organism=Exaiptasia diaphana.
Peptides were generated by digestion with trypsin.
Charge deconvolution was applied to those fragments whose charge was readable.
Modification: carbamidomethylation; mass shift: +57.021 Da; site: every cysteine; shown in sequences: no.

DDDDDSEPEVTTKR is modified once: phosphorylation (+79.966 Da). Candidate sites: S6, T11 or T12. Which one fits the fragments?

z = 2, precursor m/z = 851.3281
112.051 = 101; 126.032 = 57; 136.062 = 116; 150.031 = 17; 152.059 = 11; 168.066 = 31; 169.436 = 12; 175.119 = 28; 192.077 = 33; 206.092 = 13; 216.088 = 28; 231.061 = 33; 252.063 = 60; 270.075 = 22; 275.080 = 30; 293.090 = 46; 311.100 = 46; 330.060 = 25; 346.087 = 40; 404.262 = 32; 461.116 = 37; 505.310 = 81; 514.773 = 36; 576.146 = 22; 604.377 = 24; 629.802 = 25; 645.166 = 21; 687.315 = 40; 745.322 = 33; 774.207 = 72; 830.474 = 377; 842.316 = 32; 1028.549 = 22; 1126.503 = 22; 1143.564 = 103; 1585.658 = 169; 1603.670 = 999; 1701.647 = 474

DDDDDS(+79.97)EPEVTTKR, with S6 as the site. Checked against y4+ at 505.310, y5+ at 604.377 and y7+ at 830.474: S6 fits, no fit for T11. There is a fit between y3+ at 404.262, y4+ at 505.310 and y7+ at 830.474 and S6, and none between y3+ at 404.262, y4+ at 505.310 and y7+ at 830.474 and T12.

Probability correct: 99%
Marked peaks:
175.119 y1+
231.061 b2+
346.087 b3+
404.262 y3+
461.116 b4+
505.310 y4+
514.773 y9-H3PO4++
576.146 b5+
604.377 y5+
629.802 y11-H3PO4++
645.166 b6-H3PO4+
687.315 y12-H3PO4++
774.207 b7-H3PO4+
830.474 y7+
842.316 parent-H2O++
1028.549 y9-H3PO4+
1126.503 y9+
1143.564 y10-H3PO4+
1701.647 parent+